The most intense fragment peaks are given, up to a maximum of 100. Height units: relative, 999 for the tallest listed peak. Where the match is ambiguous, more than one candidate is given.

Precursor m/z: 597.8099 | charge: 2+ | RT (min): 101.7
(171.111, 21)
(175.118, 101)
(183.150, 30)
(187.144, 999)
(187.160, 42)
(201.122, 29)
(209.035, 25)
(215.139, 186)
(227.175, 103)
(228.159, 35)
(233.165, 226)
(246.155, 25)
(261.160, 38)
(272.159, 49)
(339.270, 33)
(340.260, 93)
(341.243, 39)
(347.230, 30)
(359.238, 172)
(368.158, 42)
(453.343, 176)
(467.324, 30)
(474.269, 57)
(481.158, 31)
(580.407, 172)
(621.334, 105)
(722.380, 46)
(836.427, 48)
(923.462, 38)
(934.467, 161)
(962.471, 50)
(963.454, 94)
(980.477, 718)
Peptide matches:
  TLGSNTFDIAR	99%
Mass error: +1.0 ppm
Explained intensity: 67%
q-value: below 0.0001
Taxon: Pseudomonas aeruginosa
Measured neutral mass: 1193.605 Da
Peak labels:
| m/z | ion |
|---|---|
| 171.11 | LG internal |
| 175.12 | y1 |
| 187.14 | a2 |
| 215.14 | b2 |
| 246.16 | y2 |
| 272.16 | b3 |
| 359.24 | y3 |
| 474.27 | y4 |
| 621.33 | y5 |
| 722.38 | y6 |
| 836.43 | y7 |
| 923.46 | y8 |
| 962.47 | y9-H2O |
| 963.45 | y9-NH3 |
| 980.48 | y9 |

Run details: The sample material stems from Pseudomonas aeruginosa PAO1. Experimental condition: material: cells; medium: M9 minimal medium; time: 16 h (mid-log phase). The proteins had been digested by trypsin. Acquisition instrument: Q Exactive.